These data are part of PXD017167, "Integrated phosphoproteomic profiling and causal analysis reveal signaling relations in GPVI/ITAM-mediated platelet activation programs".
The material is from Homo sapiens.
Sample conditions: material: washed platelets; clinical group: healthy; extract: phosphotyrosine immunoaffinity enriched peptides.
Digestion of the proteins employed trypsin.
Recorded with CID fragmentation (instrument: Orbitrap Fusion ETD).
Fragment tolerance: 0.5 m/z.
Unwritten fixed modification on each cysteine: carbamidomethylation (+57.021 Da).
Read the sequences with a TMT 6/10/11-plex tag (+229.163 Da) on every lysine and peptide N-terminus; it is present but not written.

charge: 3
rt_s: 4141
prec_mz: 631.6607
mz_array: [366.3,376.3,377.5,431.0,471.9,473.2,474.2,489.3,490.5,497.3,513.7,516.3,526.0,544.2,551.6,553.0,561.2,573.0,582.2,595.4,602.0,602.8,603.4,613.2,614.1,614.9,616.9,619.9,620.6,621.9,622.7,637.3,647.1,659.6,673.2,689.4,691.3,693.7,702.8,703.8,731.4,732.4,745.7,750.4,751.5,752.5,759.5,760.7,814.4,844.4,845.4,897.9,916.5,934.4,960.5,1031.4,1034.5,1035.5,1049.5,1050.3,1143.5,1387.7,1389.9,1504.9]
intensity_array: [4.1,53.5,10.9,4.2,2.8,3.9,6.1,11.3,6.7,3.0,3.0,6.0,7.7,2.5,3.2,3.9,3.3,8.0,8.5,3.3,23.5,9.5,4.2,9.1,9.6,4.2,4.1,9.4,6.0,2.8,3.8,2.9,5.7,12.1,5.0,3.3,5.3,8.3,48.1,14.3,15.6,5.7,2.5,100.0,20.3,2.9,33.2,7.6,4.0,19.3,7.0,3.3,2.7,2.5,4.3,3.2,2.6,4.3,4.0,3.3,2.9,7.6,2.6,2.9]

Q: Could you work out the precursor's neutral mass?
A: Neutral mass: 1891.960 Da; formula: (m/z − 1.00728) × 3.

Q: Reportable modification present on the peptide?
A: Reportable modification: yes; phosphorylation on Y8.

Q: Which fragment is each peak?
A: 376.3 (y1), 489.3 (y2), 691.3 (y4), 934.4 (y5), 1049.5 (y6), 582.2 (y7^2), 844.4 (b6), 602.0 (b8^2), 659.6 (b9^2), 702.8 (b10^2), 759.5 (b11^2), 916.5 (y5-18), 693.7 (b10-18^2), 750.4 (b11-18^2), 731.4 (b5 or y10^2), 377.5 (y1+i), 845.4 (b6+i)

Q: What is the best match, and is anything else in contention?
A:
1. TTAVEIDY[+79.9663]DSLK [near certain, 99%]

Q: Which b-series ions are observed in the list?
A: b6, b8, b9, b10 and b11.